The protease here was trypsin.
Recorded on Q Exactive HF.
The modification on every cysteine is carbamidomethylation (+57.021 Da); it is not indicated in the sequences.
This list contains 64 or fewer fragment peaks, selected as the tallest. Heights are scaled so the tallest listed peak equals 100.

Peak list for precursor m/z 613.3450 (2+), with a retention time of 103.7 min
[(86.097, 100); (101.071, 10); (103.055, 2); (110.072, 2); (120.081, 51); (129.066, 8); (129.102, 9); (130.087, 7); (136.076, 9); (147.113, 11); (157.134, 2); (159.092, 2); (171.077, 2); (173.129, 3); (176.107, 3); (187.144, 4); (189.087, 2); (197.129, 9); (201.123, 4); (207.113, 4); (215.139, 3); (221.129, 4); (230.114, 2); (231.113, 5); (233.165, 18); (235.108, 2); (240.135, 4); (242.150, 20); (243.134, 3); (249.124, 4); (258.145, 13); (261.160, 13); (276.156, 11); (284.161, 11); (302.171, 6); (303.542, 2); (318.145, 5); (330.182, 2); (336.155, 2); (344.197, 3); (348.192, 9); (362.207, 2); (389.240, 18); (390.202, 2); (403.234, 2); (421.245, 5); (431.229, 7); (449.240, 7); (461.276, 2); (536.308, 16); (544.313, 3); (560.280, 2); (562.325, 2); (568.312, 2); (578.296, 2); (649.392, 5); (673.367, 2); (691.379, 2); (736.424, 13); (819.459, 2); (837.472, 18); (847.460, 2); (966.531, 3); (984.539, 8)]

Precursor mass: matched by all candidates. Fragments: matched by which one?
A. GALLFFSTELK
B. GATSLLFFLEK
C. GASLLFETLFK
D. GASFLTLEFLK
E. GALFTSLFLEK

GALFTSLFLEK (E).

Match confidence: 0.99
Ions assigned: 86.097 = imm. L/I | 101.071 = a2 | 120.081 = imm. F | 129.066 = b2 | 129.102 = y1-H2O | 130.087 = y1-NH3 | 147.113 = y1 | 171.077 = int TS-H2O | 173.129 = int SL-CO | 189.087 = int TS | 201.123 = int SL | 215.139 = int LE-CO | 221.129 = int FT-CO | 231.113 = int FT-H2O | 233.165 = int LF-CO | 242.150 = b3 | 243.134 = int LE | 249.124 = int FT | 258.145 = y2-H2O | 261.160 = int LF | 276.156 = y2 | 284.161 = int TSL-H2O | 302.171 = int TSL | 318.145 = int FTS-H2O | 330.182 = int SLF-H2O | 336.155 = int FTS | 344.197 = int LFT-H2O | 348.192 = int SLF | 362.207 = int LFT | 389.240 = y3 | 390.202 = int FLE | 449.240 = int LFTS | 461.276 = int SLFL | 536.308 = y4 | 649.392 = y5 | 736.424 = y6 | 819.459 = y7-H2O | 837.472 = y7 | 966.531 = y8-H2O | 984.539 = y8